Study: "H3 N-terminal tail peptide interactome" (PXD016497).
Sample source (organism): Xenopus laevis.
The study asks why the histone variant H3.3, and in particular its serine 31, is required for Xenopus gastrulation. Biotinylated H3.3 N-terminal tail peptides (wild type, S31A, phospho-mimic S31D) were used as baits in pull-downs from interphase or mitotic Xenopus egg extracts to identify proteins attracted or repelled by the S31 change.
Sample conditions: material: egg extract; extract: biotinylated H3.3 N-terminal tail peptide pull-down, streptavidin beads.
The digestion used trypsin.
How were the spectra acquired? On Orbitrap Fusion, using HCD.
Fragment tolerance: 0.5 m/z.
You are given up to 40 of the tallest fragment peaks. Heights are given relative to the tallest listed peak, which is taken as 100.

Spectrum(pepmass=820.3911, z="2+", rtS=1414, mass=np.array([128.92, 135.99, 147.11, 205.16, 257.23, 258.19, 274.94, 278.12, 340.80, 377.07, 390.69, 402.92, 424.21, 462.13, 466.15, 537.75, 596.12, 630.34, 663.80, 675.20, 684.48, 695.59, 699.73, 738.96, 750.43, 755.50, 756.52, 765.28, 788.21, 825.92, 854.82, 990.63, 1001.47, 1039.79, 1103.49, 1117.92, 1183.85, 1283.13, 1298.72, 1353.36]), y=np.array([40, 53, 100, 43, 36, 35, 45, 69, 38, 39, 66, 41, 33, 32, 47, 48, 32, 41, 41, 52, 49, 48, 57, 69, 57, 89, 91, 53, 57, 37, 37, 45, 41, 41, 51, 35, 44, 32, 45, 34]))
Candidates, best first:
1. YNLM[Oxidation]TEQNNGAIQK (confidence 99%)
Chemical formula: C68H110N20O25S; Calculated monoisotopic mass: 1638.7672 Da; Precursor error: +0.3 ppm; Bond coverage: 5 of 13; Residues the ladder does not order: L3-T5, E6-N8, N9-Q13
Peak labels:
147.11  y1
630.34  y6
1001.47  y9
738.96  y13(2+)
278.12  b2
257.23  y2-H2O